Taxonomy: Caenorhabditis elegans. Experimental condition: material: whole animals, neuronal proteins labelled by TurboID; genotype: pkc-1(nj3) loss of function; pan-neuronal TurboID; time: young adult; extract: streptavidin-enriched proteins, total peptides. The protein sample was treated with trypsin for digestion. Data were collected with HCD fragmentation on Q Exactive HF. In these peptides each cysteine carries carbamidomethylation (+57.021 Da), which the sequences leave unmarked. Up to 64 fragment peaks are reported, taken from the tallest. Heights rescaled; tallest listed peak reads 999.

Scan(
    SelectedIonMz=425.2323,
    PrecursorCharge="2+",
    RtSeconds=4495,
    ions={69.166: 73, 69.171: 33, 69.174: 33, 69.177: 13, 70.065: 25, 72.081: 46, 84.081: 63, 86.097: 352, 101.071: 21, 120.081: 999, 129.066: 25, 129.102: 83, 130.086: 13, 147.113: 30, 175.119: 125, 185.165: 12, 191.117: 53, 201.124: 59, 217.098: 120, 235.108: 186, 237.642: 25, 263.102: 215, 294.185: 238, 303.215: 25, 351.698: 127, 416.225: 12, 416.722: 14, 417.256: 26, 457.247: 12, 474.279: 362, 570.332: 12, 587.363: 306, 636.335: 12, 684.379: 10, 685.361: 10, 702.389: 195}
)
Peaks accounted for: imm F 120.081; y4 474.279; imm L/I 86.097; y5 587.363; y5++ 294.185; b2 263.102; y6 702.389; a2 235.108; y6++ 351.698; y1 175.119; imm K-NH3 84.081; y3 417.256; y2 303.215; y4++ 237.642; p-NH3++ 416.722; p-H2O++ 416.225; y5-NH3 570.332; y6-NH3 685.361; y6-H2O 684.379
Proposed peptide: FDLGNKR, 99%
Molecular formula: C37H60N12O11
Theoretical neutral mass: 848.4505 Da
Mass error: -0.5 ppm
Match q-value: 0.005
Protein's organism: Caenorhabditis elegans
Residues whose order the peaks leave open: none